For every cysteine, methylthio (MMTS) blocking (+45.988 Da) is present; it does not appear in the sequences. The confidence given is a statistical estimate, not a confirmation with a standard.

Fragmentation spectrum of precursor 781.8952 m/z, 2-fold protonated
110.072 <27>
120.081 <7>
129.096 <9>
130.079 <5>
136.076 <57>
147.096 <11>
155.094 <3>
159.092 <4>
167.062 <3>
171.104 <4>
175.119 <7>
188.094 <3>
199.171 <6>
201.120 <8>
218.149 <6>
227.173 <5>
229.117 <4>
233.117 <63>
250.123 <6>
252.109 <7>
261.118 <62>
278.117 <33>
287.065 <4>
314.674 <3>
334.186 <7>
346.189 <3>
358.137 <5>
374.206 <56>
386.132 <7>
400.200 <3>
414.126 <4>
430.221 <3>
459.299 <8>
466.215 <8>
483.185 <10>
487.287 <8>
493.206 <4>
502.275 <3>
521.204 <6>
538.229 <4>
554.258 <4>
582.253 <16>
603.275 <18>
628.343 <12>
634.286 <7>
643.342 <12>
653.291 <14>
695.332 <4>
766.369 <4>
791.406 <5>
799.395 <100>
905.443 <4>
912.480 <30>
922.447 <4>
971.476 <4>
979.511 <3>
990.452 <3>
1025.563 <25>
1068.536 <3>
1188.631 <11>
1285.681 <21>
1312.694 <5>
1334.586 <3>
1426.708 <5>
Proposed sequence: YNPYLIPVHCVAK 0.99
Elemental formula: C73H111N17O17S2; Mass error: -1.7 ppm; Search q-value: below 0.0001; Protein match: Sodium/potassium-transporting ATPase subunit beta-1 (ATP1B1, P08251); Species: Gallus gallus; Neutral mass: 1561.776 Da
Fragment annotation: 110.072 = H immonium; 136.076 = Y immonium; 218.149 = y2; 227.173 = LI internal; 278.117 = b2; 287.065 = HC internal; 334.186 = PVH internal; 358.137 = b3-NH3; 374.206 = PYL internal; 386.132 = VHC internal; 400.200 = y7++; 466.215 = y4; 483.185 = PVHC internal; 521.204 = b4-NH3; 538.229 = b4; 582.253 = PVHCV internal; 603.275 = y5; 634.286 = b5-NH3; 643.342 = y11++; 653.291 = PVHCVA internal; 799.395 = y7; 912.480 = y8; 1025.563 = y9; 1188.631 = y10; 1285.681 = y11

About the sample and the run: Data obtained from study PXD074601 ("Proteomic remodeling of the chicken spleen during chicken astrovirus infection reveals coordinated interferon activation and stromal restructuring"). Material from Gallus gallus was analysed. Recorded for this sample: strain: specific-pathogen-free White Leghorn; material: spleen; time: 4 days post-infection. Cleaved with trypsin. Note that the instrument was Q Exactive.